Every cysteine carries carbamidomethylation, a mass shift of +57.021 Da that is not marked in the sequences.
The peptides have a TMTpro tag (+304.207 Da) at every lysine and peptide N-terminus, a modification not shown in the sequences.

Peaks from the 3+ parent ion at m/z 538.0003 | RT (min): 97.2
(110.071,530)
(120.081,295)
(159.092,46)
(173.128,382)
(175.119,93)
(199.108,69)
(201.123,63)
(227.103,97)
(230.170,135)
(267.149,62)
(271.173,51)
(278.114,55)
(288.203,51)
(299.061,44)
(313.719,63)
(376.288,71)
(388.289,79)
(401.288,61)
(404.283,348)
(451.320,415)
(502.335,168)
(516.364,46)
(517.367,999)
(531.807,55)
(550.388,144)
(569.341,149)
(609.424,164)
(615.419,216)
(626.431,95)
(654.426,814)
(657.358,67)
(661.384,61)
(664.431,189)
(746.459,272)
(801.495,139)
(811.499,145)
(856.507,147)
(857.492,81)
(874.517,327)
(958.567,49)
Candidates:
1) VLHFFNVK [firm, 99%]
Calculated monoisotopic mass: 1610.9794 Da | Matched intensity: 58% | Bonds covered: 7 of 7 | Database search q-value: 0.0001 | Neutral mass: 1610.979 Da | Residues whose order the peaks leave open: none
Ion assignments:
110.07 → H immonium
120.08 → F immonium
376.29 → a1
404.28 → b1
451.32 → y1
517.37 → b2
531.81 → b6++
550.39 → y2
626.43 → a3
654.43 → b3
664.43 → y3
801.50 → b4
811.50 → y4
958.57 → y5

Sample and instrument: The analysed material came from Mus musculus. Recorded for this sample: material: chondrocytes; extract: total protein (unenriched); fraction: 08. Digestion of the proteins employed trypsin. MS used: Orbitrap Fusion Lumos.